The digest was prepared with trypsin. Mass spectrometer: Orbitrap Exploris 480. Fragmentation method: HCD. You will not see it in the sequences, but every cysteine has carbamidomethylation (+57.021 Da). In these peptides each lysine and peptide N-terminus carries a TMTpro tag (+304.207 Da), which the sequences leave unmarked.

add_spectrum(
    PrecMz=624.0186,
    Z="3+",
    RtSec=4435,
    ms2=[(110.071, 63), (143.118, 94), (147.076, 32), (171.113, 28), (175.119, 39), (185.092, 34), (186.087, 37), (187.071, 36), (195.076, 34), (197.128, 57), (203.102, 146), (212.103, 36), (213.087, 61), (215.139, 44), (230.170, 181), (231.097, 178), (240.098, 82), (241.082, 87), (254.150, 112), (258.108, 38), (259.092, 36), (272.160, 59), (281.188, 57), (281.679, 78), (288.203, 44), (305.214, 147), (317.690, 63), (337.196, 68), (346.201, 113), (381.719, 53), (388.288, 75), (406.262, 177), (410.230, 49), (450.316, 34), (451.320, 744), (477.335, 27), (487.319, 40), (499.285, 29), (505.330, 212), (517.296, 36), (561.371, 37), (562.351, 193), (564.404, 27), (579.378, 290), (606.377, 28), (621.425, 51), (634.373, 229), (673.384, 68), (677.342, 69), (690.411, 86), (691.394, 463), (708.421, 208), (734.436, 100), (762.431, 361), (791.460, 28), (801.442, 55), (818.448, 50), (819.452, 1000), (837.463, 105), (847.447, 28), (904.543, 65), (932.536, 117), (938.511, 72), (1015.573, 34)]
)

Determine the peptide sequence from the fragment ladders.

For the precursor at m/z 624.0186 in charge state 3+, the neutral mass is 1869.034 Da.

y series | from C-terminus | start H2O + H+ (19.018):
y1 451.320: +432.302 = K(+304.21)
y2 579.378: +128.058 = Q
y3 708.421: +129.043 = E
y4 837.463: +129.042 = E
y5 938.511: +101.048 = T
The gap from the last y ion to the whole peptide (MH+) is 931.53, which corresponds to a gap, not read here

b ions read from the N-terminal end; the starting point is a proton (1.007):
b1 406.262: +405.255 = T with the terminal +304.21
b2 505.330: +99.068 = V
b3 634.373: +129.043 = E
b4 691.394: +57.021 = G
b5 762.431: +71.037 = A
b6 819.452: +57.021 = G
b7 932.536: +113.084 = L/I

The spectrum is assigned to TVEGAGLTEEQK, calculated mass 1869.034 Da. The steps do not tell L from I, so the letters chosen there are not shown by the ladders.

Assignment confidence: very strong, 99%
Interpreted peaks:
| m/z | ion |
|---|---|
| 143.12 | int. GL-CO |
| 171.11 | int. GL |
| 186.09 | int. GAG |
| 187.07 | int. EG |
| 197.13 | int. LT-H2O |
| 203.10 | int. TE-CO |
| 213.09 | int. TE-H2O |
| 215.14 | int. LT |
| 231.10 | int. TE |
| 240.10 | int. EQ-H2O |
| 241.08 | int. EE-H2O |
| 254.15 | int. GLT-H2O |
| 258.11 | int. EQ |
| 259.09 | int. EE |
| 272.16 | int. GLT |
| 281.68 | y2-NH3++ |
| 305.21 | intact tag |
| 346.20 | y3-NH3++ |
| 406.26 | b1 |
| 410.23 | y4-H2O++ |
| 451.32 | y1 |
| 477.34 | a2 |
| 487.32 | b2-H2O |
| 505.33 | b2 |
| 517.30 | y6-H2O++ |
| 561.37 | y2-H2O |
| 562.35 | y2-NH3 |
| 579.38 | y2 |
| 606.38 | a3 |
| 634.37 | b3 |
| 673.38 | b4-H2O |
| 690.41 | y3-H2O |
| 691.39 | b4 |
| 708.42 | y3 |
| 734.44 | a5 |
| 762.43 | b5 |
| 791.46 | a6 |
| 801.44 | b6-H2O |
| 819.45 | b6 |
| 837.46 | y4 |
| 904.54 | a7 |
| 932.54 | b7 |
| 938.51 | y5 |
| 1015.57 | b8-H2O |